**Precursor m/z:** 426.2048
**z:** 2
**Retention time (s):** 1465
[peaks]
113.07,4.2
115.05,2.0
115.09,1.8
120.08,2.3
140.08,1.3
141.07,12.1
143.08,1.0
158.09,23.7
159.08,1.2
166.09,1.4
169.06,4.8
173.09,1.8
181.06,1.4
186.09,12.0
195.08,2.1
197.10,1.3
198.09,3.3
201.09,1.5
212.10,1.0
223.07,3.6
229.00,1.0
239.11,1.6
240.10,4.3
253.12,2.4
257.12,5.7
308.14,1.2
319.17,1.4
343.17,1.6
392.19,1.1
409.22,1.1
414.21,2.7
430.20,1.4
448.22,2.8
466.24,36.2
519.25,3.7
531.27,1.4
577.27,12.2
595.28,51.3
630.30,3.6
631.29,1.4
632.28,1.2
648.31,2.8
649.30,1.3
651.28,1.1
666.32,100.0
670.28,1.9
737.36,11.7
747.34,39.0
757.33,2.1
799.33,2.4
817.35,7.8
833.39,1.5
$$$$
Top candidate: NAAEGRSF
Assignment confidence: confident, 99%
Elemental formula: C35H54N12O13
Calculated mass: 850.3933 Da
Precursor mass error: +2.0 ppm
Intensity explained: 73%
From protein: Dual specificity protein phosphatase 3 (DUSP3, P51452)
Protein's organism: Homo sapiens
Order not shown by the fragments: none
Fragment matches:
166.09,y1
253.12,y2
409.22,y3
466.24,y4
595.28,y5
666.32,y6
737.36,y7
186.09,b2
257.12,b3
392.19,y3-NH3
577.27,y5-H2O
648.31,y6-H2O
649.30,y6-NH3
169.06,b2-NH3
239.11,b3-H2O
240.10,b3-NH3
158.09,a2
115.09,internal-AA-CO
143.08,internal-AA
173.09,internal-AE-CO
201.09,internal-AE
343.17,internal-EGR
414.21,internal-AEGR
430.20,internal-EGRS
120.08,Imm-F

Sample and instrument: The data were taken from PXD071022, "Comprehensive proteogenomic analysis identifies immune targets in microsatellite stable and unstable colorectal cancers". The analysed material came from Homo sapiens. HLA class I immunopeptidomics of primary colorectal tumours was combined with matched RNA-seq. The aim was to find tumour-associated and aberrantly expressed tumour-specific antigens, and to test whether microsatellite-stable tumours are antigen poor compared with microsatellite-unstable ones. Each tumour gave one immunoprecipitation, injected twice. Experimental condition: material: primary tumor tissue (colon); clinical group: colorectal adenocarcinoma; extract: HLA class I peptides (W6/32 immunoprecipitation). Note that the peptides were measured with no protease digestion. Instrument | Orbitrap Ascend.